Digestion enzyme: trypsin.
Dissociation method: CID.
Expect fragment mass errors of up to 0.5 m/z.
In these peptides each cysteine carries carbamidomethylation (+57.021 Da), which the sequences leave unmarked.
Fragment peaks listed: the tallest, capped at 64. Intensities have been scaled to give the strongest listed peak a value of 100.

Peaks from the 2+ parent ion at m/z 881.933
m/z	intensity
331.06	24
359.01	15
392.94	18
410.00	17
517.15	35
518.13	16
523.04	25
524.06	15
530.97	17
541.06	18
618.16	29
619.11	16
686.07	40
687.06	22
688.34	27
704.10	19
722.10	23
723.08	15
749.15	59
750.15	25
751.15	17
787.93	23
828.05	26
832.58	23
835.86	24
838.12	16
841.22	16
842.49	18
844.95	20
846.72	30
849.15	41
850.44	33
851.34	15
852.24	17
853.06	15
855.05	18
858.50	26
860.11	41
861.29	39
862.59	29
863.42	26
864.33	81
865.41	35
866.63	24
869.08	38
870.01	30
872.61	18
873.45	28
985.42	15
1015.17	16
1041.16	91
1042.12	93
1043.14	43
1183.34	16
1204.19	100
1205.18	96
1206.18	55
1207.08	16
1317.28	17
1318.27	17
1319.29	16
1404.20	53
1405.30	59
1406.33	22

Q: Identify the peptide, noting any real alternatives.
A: STGISLYYEMTDAALK
Est. probability: 99%

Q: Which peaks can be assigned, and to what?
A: y3 (331.06) | y5 (517.15) | y6 (618.16) | y7 (749.15) | y9 (1041.16) | y10 (1204.19) | y11 (1317.28) | y12 (1404.20) | y14++ (787.93) | y15++ (838.12) | b4 (359.01) | b7 (722.10) | b6-H2O (541.06) | b7-H2O (704.10) | a6 (530.97) | precursor-H2O++ (872.61) | y5 isotope (518.13) | y7 isotope (750.15) | y11 isotope (1318.27)

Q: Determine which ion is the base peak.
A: The peak at m/z 1204.19 belongs to y10, i.e. the last 10 residues (YYEMTDAALK), charge 1+.

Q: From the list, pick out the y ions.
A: y3, y5, y6, y7, y9, y10, y11, y12, y14 and y15.